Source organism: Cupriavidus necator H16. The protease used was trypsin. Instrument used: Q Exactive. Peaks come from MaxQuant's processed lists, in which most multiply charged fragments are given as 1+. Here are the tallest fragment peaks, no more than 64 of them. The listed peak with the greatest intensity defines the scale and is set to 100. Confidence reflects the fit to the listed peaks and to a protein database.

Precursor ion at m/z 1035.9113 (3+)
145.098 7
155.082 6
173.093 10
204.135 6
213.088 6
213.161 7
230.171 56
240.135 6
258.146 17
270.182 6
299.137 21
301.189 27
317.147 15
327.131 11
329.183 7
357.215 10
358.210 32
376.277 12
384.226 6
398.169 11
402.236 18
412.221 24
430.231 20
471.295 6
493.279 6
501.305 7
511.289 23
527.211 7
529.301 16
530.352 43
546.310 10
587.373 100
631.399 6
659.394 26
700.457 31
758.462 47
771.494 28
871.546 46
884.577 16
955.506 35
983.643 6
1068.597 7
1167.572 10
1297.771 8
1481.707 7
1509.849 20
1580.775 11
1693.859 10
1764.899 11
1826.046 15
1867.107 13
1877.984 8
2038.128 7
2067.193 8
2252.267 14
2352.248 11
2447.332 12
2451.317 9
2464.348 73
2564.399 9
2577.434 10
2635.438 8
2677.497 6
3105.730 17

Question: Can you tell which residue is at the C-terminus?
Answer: K (lysine).

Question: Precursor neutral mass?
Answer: (m/z − 1.00728) × 3 = 3104.712 Da.

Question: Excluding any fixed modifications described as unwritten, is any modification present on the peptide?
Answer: Yes - a TMT 6/10/11-plex tag on K14 and a TMT 6/10/11-plex tag on K27.

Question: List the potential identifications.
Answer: TASGIVIPDNAAEK[TMT6plex]PDQGEVLAIGPGK[TMT6plex], probability 0.99

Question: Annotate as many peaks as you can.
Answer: {"y1": 376.28, "y3": 530.35, "y4": 587.37, "y5": 700.46, "y6": 771.49, "y7": 884.58, "y8": 983.64, "y11": 1297.77, "y13": 1509.85, "y14": 1867.11, "y16": 2067.19, "y18": 2252.27, "y20": 2464.35, "y21": 2577.43, "b2": 173.09, "b4": 317.15, "b5": 430.23, "b6": 529.30, "y20-NH3": 2447.33, "b2-H2O": 155.08, "b4-H2O": 299.14, "b5-H2O": 412.22, "b6-H2O": 511.29, "a2": 145.10, "a5": 402.24, "a6": 501.31, "prec": 3105.73, "internal-PD": 213.09, "internal-IV": 213.16, "internal-SGI-H2O": 240.14, "internal-SGI": 258.15, "internal-GIV": 270.18, "internal-PDN": 327.13, "internal-ASGI": 329.18, "internal-SGIV": 357.22, "internal-PDNA": 398.17, "internal-PDQGE": 527.21, "tag ion": 230.17}

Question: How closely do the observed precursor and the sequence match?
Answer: -0.1 ppm, based on a calculated m/z of 1035.9114.

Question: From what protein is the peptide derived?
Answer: Co-chaperonin GroES (groES, Q0KDR8), residues 21 to 47.

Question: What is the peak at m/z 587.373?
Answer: m/z 587.373 corresponds to y4, i.e. the last 4 residues (GPGK), charge 1+.